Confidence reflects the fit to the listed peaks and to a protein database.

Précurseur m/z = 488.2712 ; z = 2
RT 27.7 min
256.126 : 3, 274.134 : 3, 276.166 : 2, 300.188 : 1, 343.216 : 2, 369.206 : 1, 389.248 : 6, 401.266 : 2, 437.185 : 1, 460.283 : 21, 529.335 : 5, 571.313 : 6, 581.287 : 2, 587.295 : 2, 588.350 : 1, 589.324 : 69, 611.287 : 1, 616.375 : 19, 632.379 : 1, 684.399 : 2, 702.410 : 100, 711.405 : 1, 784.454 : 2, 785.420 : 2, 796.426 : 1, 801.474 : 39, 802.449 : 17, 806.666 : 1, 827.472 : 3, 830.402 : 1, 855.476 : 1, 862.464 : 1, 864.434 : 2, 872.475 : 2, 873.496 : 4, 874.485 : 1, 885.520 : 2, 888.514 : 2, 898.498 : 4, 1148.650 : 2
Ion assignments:
276.166  y2+ +TR
389.248  y3+ +L
460.283  y4+ +A
589.324  y5+ +E
702.410  y6+ +L
801.474  y7+ +V
888.514  y8+ +S
274.134  b3+ +SSV
587.295  b6+ +LEA
571.313  y5-H2O+
684.399  y6-H2O+
784.454  y7-NH3+
256.126  b3-H2O+
369.206  b4-H2O+
300.188  SVL internal
Top hit: SSVLEALTR (0.99)
PTMs: none
Precursor error: -12.1 ppm
Bonds covered: 7 of 8
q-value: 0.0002
Protein's organism: Periconia digitata
Residues the ladder does not order: T8-R9

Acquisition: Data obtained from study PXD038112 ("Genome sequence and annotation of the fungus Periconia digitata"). Sample organism: Periconia digitata. Conditions of this sample: strain: Y3 (CNCM I-4278); material: mycelium. Digestion: trypsin. Data were collected on timsTOF Pro.